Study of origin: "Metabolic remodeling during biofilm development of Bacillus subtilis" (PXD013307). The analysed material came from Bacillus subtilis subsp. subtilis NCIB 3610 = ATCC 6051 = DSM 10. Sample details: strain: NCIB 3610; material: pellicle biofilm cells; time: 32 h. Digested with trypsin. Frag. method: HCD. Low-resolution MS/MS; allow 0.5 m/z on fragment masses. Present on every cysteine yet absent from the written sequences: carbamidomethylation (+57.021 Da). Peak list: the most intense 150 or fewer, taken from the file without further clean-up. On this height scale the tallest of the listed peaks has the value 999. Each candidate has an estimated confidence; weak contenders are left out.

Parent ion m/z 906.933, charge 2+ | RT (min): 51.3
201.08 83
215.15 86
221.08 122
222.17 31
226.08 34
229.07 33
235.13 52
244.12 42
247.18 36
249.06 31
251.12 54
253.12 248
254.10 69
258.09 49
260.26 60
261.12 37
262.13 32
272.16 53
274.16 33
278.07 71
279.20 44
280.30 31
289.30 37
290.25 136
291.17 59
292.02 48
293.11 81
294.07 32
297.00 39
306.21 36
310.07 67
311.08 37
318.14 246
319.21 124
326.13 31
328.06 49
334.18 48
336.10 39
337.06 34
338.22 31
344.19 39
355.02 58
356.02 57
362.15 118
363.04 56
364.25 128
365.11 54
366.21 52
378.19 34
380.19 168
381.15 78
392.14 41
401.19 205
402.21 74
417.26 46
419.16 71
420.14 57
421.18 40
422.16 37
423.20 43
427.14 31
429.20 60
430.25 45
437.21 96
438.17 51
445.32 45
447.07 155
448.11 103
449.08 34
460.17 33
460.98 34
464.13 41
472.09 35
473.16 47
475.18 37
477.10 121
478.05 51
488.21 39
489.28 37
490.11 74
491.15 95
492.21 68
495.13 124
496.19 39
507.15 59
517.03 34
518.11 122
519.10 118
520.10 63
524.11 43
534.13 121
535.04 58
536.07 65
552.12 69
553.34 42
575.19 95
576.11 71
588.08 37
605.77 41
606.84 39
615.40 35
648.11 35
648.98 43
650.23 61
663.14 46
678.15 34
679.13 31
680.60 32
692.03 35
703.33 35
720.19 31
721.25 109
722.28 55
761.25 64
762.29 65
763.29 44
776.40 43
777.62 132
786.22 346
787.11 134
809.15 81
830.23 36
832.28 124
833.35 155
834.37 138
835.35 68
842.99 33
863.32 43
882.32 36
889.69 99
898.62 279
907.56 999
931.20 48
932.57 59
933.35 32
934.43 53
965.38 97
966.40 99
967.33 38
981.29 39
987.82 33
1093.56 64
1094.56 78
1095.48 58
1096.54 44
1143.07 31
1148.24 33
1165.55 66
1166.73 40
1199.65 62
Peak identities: y2 = 306.21, y3 = 437.21, y4 = 536.07, y5 = 650.23, y6 = 721.25, y8 = 965.38, y9 = 1093.56, y14^2+ = 786.22, b3 = 380.19, b4 = 495.13, b5 = 552.12, b7 = 720.19, y3-H2O = 419.16, y4-H2O = 518.11, b3-H2O = 362.15, b4-H2O = 477.10, b5-H2O = 534.13, a2 = 215.15, b4-H2O 13C = 478.05, b4 13C = 496.19, b5-H2O 13C = 535.04, y6 13C = 722.28
Assignment: EIHDGPAQMLANVMMR, probability 99%
PTMs: none
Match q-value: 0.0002
Source protein: Signal transduction histidine-protein kinase/phosphatase DegS (degS, P13799)
Residues: 187-202
Taxon: Bacillus subtilis
Residues whose order the peaks leave open: E1-I2, P6-A7, M9-L10, M15-R16